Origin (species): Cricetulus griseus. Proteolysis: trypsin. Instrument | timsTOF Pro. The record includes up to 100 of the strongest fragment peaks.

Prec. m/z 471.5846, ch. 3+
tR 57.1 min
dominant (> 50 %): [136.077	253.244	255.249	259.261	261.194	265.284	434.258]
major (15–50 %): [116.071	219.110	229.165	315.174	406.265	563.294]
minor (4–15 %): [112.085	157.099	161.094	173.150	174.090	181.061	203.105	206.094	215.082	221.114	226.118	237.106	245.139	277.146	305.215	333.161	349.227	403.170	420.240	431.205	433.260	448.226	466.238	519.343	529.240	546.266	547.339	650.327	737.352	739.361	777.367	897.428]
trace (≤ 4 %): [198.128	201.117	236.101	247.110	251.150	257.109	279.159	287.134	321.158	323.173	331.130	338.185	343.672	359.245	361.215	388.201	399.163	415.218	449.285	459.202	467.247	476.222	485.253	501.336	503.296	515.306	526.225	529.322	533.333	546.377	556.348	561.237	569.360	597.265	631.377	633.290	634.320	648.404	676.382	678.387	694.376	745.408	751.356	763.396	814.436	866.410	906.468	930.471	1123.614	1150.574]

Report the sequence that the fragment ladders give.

Taking the precursor at m/z 471.5846 with its charge of 3+, we get a neutral mass of 1411.732 Da.

Stepping through the y ions from the C-terminus, beginning from water plus a proton (19.018):
y2 338.185: +319.167 = a mass that would fit R + Y
y3 466.238: +128.053 = Q
y4 563.294: +97.056 = P
y5 650.327: +87.033 = S
y6 737.352: +87.025 = S
y7 866.410: +129.058 = E
Whole peptide (MH+) minus the last y ion: 546.33 = a mass that would fit E + L/I, after taking off the terminal +304.21

b ladder (N-terminus first), start = proton (1.007):
b1 434.258: +433.251 = E with the terminal +304.21
b2 547.339: +113.081 = L/I
b3 676.382: +129.043 = E

What the steps support is [+304.2071]-ELESSPQ{319.167}; they leave the rest open. L is written for L/I.

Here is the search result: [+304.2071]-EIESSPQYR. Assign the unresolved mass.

319.167: YR, 319.164 by calculation
Peptide mass: 1411.727 Da (calculated).

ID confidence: 99%
Annotated peaks: 338.185 is y2, 466.238 is y3, 563.294 is y4, 650.327 is y5, 737.352 is y6, 866.410 is y7, 434.258 is b1, 547.339 is b2, 676.382 is b3, 321.158 is y2-17, 546.266 is y4-17, 633.290 is y5-17, 529.322 is b2-18, 745.408 is b4-18, 406.265 is a1, 519.343 is a2, 136.077 is Imm-Y, 305.215 is whole tag